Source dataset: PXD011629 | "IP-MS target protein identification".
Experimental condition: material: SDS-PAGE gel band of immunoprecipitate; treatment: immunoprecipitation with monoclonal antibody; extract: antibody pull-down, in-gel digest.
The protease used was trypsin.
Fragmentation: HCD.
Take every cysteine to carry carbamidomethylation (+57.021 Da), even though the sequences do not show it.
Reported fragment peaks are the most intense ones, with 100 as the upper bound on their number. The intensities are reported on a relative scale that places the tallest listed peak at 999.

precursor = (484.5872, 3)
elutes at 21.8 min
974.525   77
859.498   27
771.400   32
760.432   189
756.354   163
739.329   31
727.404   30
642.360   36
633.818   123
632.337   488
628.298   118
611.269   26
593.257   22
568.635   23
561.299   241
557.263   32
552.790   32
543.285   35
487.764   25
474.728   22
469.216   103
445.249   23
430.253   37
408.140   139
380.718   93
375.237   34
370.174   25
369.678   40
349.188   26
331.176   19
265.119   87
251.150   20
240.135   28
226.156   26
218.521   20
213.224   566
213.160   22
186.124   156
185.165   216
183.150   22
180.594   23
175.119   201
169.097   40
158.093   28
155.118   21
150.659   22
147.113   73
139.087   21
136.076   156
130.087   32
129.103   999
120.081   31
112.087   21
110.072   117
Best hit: GKYEDVKAGETVR
Match confidence: 99%
Modifications: none | Formula: C62H102N18O22 | Monoisotopic mass: 1450.7416 Da | Explained intensity: 41% | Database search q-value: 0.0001 | Residues the ladder does not order: G1-K2, G9-E10, T11-V12
Assigned peaks:
175.119,y1
375.237,y3
561.299,y5
632.337,y6
760.432,y7
380.718,y7(2+)
859.498,y8
430.253,y8(2+)
974.525,y9
487.764,y9(2+)
633.818,y11(2+)
186.124,b2
349.188,b3
593.257,b5
158.093,y1-NH3
543.285,y5-H2O
169.097,b2-NH3
331.176,b3-H2O
408.140,int. YED
112.087,imm R-NH3
136.076,imm Y